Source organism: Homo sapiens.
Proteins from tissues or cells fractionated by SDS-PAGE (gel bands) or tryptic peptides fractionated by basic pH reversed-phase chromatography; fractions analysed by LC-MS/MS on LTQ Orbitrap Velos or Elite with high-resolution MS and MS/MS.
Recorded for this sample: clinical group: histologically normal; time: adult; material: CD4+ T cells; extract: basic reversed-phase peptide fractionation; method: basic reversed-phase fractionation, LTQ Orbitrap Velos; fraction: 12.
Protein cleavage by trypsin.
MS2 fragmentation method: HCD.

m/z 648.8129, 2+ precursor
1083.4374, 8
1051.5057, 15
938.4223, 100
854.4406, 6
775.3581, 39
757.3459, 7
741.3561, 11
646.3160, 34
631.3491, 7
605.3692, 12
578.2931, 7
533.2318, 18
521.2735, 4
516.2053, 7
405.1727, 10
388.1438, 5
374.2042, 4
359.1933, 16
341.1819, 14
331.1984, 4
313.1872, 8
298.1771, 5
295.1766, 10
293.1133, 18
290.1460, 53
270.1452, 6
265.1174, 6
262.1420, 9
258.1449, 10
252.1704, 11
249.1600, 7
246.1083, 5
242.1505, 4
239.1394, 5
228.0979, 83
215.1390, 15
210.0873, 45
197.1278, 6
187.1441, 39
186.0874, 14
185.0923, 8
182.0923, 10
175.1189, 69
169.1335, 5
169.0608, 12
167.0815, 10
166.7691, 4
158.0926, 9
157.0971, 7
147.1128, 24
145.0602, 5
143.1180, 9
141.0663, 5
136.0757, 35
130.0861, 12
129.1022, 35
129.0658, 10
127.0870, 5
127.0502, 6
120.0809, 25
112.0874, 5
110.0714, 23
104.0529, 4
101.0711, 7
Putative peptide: (carb)-TTIYEIQDDR, 0.99
Mods: carbamylation on the N-terminus; Theoretical neutral mass: 1295.5994 Da; Precursor mass error: +9.2 ppm; Bonds covered: 9 of 9; Protein match: Gamma-interferon-inducible protein 16 (IFI16, Q16666)
Ion assignments: y1 +R at 175.1189, y2 +D at 290.1460, y3 +D at 405.1727, y4 +Q at 533.2318, y5 +I at 646.3160, y6 +E at 775.3581, y7 +Y at 938.4223, y8 +I at 1051.5057, b1 +(carb)-T at 145.0602, b2 +T at 246.1083, b3 +I at 359.1933, y1-NH3 at 158.0926, y3-NH3 at 388.1438, y4-NH3 at 516.2053, y6-H2O at 757.3459, b2-H2O at 228.0979, b3-H2O at 341.1819, a3 at 331.1984, int(TI-CO) at 187.1441, int(TI-H2O) at 197.1278, int(TI) at 215.1390, int(IQ) at 242.1505, int(YE-CO) at 265.1174, int(YE) at 293.1133, immonium Q at 101.0711, immonium R-NH3 at 112.0874, immonium Y at 136.0757